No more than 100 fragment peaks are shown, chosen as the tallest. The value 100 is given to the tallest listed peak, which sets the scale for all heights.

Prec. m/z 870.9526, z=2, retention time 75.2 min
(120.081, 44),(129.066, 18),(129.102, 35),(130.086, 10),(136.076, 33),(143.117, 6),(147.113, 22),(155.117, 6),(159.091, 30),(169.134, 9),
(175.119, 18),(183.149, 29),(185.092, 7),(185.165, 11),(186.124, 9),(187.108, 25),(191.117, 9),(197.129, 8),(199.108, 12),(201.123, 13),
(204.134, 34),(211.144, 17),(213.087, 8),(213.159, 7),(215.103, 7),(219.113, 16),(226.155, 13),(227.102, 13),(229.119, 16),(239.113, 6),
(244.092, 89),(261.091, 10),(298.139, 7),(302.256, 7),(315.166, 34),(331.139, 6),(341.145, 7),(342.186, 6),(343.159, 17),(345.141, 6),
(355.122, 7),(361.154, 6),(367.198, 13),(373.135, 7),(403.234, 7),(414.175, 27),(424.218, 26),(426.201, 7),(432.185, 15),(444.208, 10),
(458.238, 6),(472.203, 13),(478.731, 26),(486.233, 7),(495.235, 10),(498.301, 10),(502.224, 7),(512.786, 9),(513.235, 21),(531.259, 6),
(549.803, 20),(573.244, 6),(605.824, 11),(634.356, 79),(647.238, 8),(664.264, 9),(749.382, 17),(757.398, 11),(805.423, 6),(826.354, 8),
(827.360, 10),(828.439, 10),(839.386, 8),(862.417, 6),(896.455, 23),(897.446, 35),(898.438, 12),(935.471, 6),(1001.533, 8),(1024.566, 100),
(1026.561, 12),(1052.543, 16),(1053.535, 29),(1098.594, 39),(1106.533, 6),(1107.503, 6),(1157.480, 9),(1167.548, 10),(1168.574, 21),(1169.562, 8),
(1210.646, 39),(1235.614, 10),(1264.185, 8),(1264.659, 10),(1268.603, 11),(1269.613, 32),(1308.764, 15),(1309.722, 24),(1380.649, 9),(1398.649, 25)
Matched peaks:
m/z 175.119: y1 +R
m/z 757.398: y6
m/z 828.439: y7 +A
m/z 1024.566: y9 +PV
m/z 512.786: y9 2+
m/z 1210.646: y10 +W
m/z 605.824: y10 2+
m/z 1309.722: y11 +V
m/z 331.139: b3 +GSW
m/z 432.185: b4 +T
m/z 531.259: b5 +V
m/z 414.175: b4-H2O
m/z 120.081: imm(F)
m/z 159.091: imm(W)
Proposed peptide: GSWTVWPVAHAINFR (confidence 99%)
Mods: none
Elemental formula: C83H117N23O19
Monoisotopic mass: 1739.8896 Da
Error: +0.6 ppm
Order taken from the database: G1-W3, P7-V8, H10-F14
Another precursor seems to contribute: SSEM(ox)NVAFPKPDSDEQMEMPIPEQFVHTIK, 4+, precursor 870.16. Ions: y1 147.113, y4 498.301, y8 1001.533, y9 1098.594, b10 1107.503

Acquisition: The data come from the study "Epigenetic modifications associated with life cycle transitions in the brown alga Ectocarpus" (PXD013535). Material from Ectocarpus siliculosus was analysed. Conditions of this sample: strain: Ec32; material: histones from isolated nuclei; extract: acid-extracted histones, SDS-PAGE gel band, protease digest. Digestion enzyme: trypsin. For these measurements the instrument was Q Exactive HF-X and fragmentation was done by HCD.